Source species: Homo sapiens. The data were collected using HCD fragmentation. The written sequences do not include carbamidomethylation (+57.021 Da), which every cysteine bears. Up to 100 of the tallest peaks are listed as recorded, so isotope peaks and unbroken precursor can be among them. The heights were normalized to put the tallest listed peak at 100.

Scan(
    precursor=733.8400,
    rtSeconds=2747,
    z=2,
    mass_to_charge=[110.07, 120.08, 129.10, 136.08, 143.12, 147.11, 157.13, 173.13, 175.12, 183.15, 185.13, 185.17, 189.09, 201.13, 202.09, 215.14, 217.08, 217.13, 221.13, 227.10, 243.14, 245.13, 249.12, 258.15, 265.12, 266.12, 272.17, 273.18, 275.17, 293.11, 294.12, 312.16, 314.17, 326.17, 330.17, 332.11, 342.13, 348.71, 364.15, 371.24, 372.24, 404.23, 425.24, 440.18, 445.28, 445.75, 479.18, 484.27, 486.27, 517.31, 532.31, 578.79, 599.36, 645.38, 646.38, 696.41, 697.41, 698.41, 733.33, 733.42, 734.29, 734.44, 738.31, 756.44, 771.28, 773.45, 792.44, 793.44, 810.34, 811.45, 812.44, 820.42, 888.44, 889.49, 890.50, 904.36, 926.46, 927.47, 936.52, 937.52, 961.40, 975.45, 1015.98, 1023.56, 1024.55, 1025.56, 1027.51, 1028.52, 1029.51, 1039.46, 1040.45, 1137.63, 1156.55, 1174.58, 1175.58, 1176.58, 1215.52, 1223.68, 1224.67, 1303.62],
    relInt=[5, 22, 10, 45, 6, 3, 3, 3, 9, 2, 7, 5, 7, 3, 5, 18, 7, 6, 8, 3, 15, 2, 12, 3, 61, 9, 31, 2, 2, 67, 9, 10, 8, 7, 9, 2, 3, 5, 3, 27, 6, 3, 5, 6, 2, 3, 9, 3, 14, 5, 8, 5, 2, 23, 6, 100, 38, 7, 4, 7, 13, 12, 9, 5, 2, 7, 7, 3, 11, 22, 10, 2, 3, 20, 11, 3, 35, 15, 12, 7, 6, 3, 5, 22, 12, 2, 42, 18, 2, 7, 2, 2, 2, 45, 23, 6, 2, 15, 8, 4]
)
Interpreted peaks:
175.12,y1
272.17,y2
371.24,y3
486.27,y4
599.36,y5
696.41,y6
348.71,y6^2
926.46,y8
1027.51,y9
1174.58,y10
1303.62,y11
293.11,b2
440.18,b3
771.28,b6
578.79,y10-H2O^2
265.12,a2
189.09,internal-TD-CO
217.08,internal-TD
221.13,internal-FT-CO
249.12,internal-FT
312.16,internal-DVP
326.17,internal-DPI
332.11,internal-TDD
364.15,internal-FTD
425.24,internal-PIDV
479.18,internal-FTDD
120.08,F immonium
136.08,Y immonium
266.12,a2 isotope
273.18,y2 isotope
294.12,b2 isotope
372.24,y3 isotope
697.41,y6 isotope
698.41,y6 2nd isotope
927.47,y8 isotope
1028.52,y9 isotope
1175.58,y10 isotope
1176.58,y10 2nd isotope
Putative peptide: YEFTDDPIDVPR 90%
Calculated mass: 1465.6725 Da
Error: -4.8 ppm
Explained intensity: 63%
Source protein: Transcriptional adapter 3 (TADA3, O75528)
Protein positions: 133-144
Species: Homo sapiens
Stretches of unproven order: none